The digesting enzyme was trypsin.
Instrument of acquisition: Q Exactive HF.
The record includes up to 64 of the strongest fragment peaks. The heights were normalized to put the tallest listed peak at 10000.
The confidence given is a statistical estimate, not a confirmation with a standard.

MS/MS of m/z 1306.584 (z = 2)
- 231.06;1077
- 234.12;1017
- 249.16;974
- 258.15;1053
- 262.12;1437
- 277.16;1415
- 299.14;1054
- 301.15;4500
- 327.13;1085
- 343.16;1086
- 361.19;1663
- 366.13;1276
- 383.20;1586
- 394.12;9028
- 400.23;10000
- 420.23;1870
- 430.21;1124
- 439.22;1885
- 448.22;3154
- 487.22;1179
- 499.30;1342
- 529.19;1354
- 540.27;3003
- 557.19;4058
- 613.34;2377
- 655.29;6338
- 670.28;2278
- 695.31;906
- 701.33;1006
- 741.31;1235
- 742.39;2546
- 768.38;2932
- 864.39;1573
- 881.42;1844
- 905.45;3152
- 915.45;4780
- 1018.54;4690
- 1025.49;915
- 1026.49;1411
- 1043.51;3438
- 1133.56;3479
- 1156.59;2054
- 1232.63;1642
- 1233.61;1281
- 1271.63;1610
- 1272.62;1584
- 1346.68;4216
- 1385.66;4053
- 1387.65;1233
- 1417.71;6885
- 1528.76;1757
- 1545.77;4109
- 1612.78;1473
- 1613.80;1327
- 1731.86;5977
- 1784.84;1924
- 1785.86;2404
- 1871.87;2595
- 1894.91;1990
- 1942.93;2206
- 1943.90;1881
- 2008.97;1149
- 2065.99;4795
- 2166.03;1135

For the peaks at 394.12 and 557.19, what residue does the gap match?
With a residue mass of 163.06, tyrosine (Y) matches the gap of 163.07.

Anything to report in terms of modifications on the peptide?
The answer is no.

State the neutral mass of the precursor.
By the relation M = (m/z − 1.00728) × 2, M is 2611.153 Da.

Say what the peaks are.
439.22 = y3, 540.27 = y4, 655.29 = y5, 768.38 = y6, 915.45 = y7, 1043.51 = y8, 1156.59 = y9, 1271.63 = y10, 1385.66 = y11, 1612.78 = y13, 1784.84 = y15, 1871.87 = y16, 1942.93 = y17, 231.06 = b2, 394.12 = b3, 557.19 = b4, 670.28 = b5, 741.31 = b6, 258.15 = y2-H2O, 1025.49 = y8-H2O, 1026.49 = y8-NH3, 366.13 = a3, 529.19 = a4, 343.16 = internal DNI, 1785.86 = y15+i

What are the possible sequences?
DDYYLASGDNINDIQFIDTYEK (confidence 0.90)